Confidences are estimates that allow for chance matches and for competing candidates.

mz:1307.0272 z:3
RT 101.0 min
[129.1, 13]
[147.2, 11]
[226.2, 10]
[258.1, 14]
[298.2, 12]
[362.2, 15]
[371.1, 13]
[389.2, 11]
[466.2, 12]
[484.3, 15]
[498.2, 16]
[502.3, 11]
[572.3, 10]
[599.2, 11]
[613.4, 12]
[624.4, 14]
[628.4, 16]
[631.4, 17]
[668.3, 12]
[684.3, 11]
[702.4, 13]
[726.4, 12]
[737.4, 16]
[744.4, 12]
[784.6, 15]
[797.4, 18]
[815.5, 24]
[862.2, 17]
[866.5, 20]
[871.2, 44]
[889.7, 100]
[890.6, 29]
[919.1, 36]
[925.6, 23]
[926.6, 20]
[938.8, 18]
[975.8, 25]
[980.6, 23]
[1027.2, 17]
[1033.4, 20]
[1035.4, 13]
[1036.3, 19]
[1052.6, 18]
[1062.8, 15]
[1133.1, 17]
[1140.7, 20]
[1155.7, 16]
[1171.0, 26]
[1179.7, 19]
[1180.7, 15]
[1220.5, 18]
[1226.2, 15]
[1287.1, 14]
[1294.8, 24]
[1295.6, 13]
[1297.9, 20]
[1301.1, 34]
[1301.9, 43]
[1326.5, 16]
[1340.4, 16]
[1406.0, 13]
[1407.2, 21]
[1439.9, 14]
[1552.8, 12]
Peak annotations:
ion	m/z
y1	147.2
y3	362.2
y5	624.4
y7	866.5
y10	1179.7
y11	1294.8
y14++	784.6
y16++	889.7
y18++	975.8
y19++	1033.4
y27++	1439.9
b4	389.2
b5	502.3
b6	631.4
b7	744.4
b8	815.5
b17++	871.2
y1-H2O	129.1
b4-H2O	371.1
b5-H2O	484.3
b6-H2O	613.4
b7-H2O	726.4
b8-H2O	797.4
b3-H2O or y2-NH3	258.1
y29+++ or b20++	1035.4
prec-H2O+++	1301.1
y10 M+1	1180.7
y11 M+1	1295.6
Leading candidate: STSLLELAPKPTSSINTIDTAPLSSVDSLINKFDSQK picked at isotope +1
ID confidence: fair, 75%
Also possible: STSLLELAPKPTSSINTIDTAPLSSVDSLIN(+0.98)KFDSQK [speculative, 5%]
A deamidated peptide is hard to tell from a heavier isotope of the unmodified one.

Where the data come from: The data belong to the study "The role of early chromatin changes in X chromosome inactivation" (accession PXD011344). Organism(s): Mus musculus. Experimental condition: strain: TX1072 female embryonic stem cell line or derived clone; material: embryonic stem cell nuclear extract; extract: anti-FLAG immunoprecipitation, on-bead digest. Proteins were digested with trypsin. Mass spectrometer Orbitrap Fusion, fragmentation HCD. MS2 resolution: low (0.5 m/z tolerance).